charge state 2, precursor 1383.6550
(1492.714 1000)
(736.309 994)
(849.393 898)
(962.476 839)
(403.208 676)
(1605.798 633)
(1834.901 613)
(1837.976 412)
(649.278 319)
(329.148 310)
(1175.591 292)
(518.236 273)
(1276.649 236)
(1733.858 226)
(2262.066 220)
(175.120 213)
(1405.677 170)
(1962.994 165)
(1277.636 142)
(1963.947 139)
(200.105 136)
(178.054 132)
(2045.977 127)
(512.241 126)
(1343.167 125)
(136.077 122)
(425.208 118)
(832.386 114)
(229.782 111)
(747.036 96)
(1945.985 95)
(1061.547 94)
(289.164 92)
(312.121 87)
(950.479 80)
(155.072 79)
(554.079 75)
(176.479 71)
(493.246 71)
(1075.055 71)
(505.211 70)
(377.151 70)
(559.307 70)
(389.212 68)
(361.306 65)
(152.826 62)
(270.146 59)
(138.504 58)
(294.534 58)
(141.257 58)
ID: QAELSQM(ox)QTQISETNVILSMDNNR (99%)
Molecular formula: C111H188N34O44S2; Calculated mass: 2765.2960 Da; Mass error: -0.2 ppm; Explained intensity: 74%; Bond coverage: 18 of 23; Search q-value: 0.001; Measured neutral mass: 2765.295 Da; Peptide ends: one end was not made by the enzyme; Order not fixed by the main ion series: Q1-A2, L4-Q8
Peak annotations:
m/z 175.12: y1+ +R
m/z 289.16: y2+ +N
m/z 403.21: y3+ +N
m/z 518.24: y4+ +D
m/z 649.28: y5+ +M
m/z 736.31: y6+ +S
m/z 849.39: y7+ +L
m/z 962.48: y8+ +I
m/z 1061.55: y9+ +V
m/z 1175.59: y10+ +N
m/z 1276.65: y11+ +T
m/z 1405.68: y12+ +E
m/z 1492.71: y13+ +S
m/z 1605.80: y14+ +I
m/z 1733.86: y15+ +Q
m/z 1834.90: y16+ +T
m/z 200.11: b2+ +QA
m/z 329.15: b3+ +E
m/z 312.12: b3-NH3+
m/z 425.21: b4-NH3+
m/z 512.24: b5-NH3+
m/z 377.15: internal M(ox)QT
m/z 505.21: internal QM(ox)QT

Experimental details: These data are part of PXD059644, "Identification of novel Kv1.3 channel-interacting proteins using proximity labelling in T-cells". The sample material stems from Homo sapiens. Experimental condition: strain: Jurkat clone E6-1; material: cells; medium: RPMI-1640 with 10% FBS. Proteolytic enzyme: trypsin. Measured on Q Exactive. Charge deconvolution was applied to those fragments whose charge was readable.